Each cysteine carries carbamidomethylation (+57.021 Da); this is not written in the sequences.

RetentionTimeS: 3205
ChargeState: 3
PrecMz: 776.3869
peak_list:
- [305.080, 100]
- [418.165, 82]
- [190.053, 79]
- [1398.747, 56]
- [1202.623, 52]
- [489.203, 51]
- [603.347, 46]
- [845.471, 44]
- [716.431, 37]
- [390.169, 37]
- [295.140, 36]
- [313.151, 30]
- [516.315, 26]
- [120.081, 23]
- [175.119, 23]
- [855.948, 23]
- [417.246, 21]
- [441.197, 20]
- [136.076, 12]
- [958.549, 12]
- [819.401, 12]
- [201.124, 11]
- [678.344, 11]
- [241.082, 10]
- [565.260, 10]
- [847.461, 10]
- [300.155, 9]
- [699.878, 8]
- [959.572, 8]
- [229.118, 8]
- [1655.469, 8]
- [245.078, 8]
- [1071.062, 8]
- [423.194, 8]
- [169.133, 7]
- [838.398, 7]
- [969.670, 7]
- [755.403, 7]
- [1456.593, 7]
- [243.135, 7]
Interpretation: (ac)-M(ox)DLAQPSQPVDELELSVLER, probability 0.99
Modifications: acetylation on the N-terminus and oxidation on M1 | Molecular formula: C99H163N25O37S | Precursor error: +1.1 ppm | Protein's organism: Homo sapiens | Measured neutral mass: 2326.139 Da | Order not shown by the fragments: P6-Q8, P9-V10, D11-E12, L18-E19
Peak annotations: y1+ 175.119 | b1+ 190.053 | int(LS) 201.124 | int(DL) 229.118 | b2-CH4SO+ 241.082 | int(EL) 243.135 | int(DE) 245.078 | int(QPS-H2O) 295.140 | int(DLA) 300.155 | b2+ 305.080 | int(QPS) 313.151 | a3+ 390.169 | y3+ 417.246 | b3+ 418.165 | int(PVDE) 441.197 | b4+ 489.203 | y4+ 516.315 | y5+ 603.347 | y12++ 699.878 | y6+ 716.431 | y7+ 845.471 | y15++ 855.948 | y8+ 958.549 | y10+ 1202.623 | y12+ 1398.747

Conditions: Biological source: Homo sapiens. Enzyme: trypsin. Fragmentation technique: HCD.